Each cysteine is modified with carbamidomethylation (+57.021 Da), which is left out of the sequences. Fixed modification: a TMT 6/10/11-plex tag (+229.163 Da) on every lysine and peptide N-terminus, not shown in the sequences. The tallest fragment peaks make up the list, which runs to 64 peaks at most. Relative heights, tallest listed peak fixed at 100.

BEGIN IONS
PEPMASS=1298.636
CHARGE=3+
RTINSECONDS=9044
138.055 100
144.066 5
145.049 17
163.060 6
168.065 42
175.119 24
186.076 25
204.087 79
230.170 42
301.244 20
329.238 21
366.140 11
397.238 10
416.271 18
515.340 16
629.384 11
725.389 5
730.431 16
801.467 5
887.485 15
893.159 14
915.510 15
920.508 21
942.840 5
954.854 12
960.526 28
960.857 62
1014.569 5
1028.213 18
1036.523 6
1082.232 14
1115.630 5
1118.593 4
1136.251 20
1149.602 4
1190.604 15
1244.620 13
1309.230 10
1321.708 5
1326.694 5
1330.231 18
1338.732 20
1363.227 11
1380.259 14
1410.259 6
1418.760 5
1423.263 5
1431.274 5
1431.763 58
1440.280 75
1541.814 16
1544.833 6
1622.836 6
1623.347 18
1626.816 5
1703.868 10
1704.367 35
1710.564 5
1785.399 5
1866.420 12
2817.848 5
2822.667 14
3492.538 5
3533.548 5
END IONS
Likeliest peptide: VSVNTAN[Glycan:HexNAc2Hex5]VTLGPQLMEVTVYRR selected as M+1
ID confidence: 0.90
Mods: an N-glycan of composition HexNAc2Hex5 on N7; Elemental formula: C160[13C]4H275N34[15N]O70S; Backbone bonds with an ion: 11 of 21; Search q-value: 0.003; Protein match: Transmembrane glycoprotein NMB (GPNMB, Q14956); Species: Homo sapiens; Precursor neutral mass: 3892.886 Da (M+1 peak)
Marked peaks:
138.055	HexNAc fragment oxonium
144.066	HexNAc fragment oxonium
168.065	HexNAc-2H2O oxonium
175.119	y1
186.076	HexNAc-H2O oxonium
204.087	HexNAc oxonium
230.170	tag ion
301.244	a1
329.238	b1
366.140	HexHexNAc oxonium
397.238	y6++
416.271	b2
515.340	b3
629.384	b4
730.431	b5
801.467	b6
915.510	b7
960.526	Y1+++
960.857	Y1+++ 13C
1014.569	b8
1028.213	Y2+++
1036.523	y8-NH3
1082.232	Y3+++
1115.630	b9
1136.251	Y4+++
1149.602	y9-NH3
1338.732	Y0++
1440.280	Y1++
1541.814	Y2++
1544.833	y13-NH3
1622.836	Y3++
1623.347	Y3++ 13C
1703.868	Y4++
1704.367	Y4++ 13C

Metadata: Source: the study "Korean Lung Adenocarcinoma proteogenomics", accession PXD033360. The material is from Homo sapiens. Recorded for this sample: material: lung tissue; clinical group: never-smoker lung adenocarcinoma without EGFR or ALK alteration; extract: tryptic peptides, high-pH reversed-phase fraction, global proteome; fraction: 6. Digestion enzyme: trypsin. Recorded with HCD fragmentation (instrument: Q Exactive).